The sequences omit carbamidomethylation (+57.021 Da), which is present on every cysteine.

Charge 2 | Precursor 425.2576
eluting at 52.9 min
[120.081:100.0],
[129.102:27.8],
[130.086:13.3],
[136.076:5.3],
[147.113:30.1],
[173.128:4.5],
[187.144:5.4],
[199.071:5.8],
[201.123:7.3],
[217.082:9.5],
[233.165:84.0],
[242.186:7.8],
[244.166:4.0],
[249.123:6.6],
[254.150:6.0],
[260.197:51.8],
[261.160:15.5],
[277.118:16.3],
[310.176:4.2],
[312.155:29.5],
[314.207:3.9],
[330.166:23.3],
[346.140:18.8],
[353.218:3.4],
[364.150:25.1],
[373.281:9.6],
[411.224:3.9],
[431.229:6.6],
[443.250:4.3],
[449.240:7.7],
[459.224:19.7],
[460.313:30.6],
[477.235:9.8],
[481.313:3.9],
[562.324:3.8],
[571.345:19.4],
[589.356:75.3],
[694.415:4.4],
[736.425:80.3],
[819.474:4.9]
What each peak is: 147.113 -> y1 | 260.197 -> y2 | 373.281 -> y3 | 460.313 -> y4 | 589.356 -> y5 | 736.425 -> y6 | 261.160 -> b2 | 477.235 -> b4 | 129.102 -> y1-H2O | 130.086 -> y1-NH3 | 242.186 -> y2-H2O | 571.345 -> y5-H2O | 459.224 -> b4-H2O | 233.165 -> a2 | 449.240 -> a4 | 173.128 -> internal SI-CO | 199.071 -> internal ES-H2O | 201.123 -> internal SI | 217.082 -> internal ES | 249.123 -> internal FE-CO | 277.118 -> internal FE | 312.155 -> internal ESI-H2O | 314.207 -> internal SIL | 330.166 -> internal ESI | 346.140 -> internal FES-H2O | 364.150 -> internal FES | 443.250 -> internal ESIL | 120.081 -> immonium F
Candidates: {"LFESILK": 0.99}
PTMs: none
Formula: C41H68N8O11
Precursor error: -0.1 ppm
Intensity explained: 93%
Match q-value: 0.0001
Organism: Sulfurospirillum multivorans
Neutral mass: 848.501 Da
Residues the ladder does not order: none

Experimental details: Organisms in this study: Sulfurospirillum multivorans and Sulfurospirillum cavolei NBRC 109482. Experimental condition: material: cells; extract: crude extract, short SDS gel cleanup. Digestion was done with trypsin. The mass spectrometer used was Orbitrap Fusion, with HCD as the fragmentation method.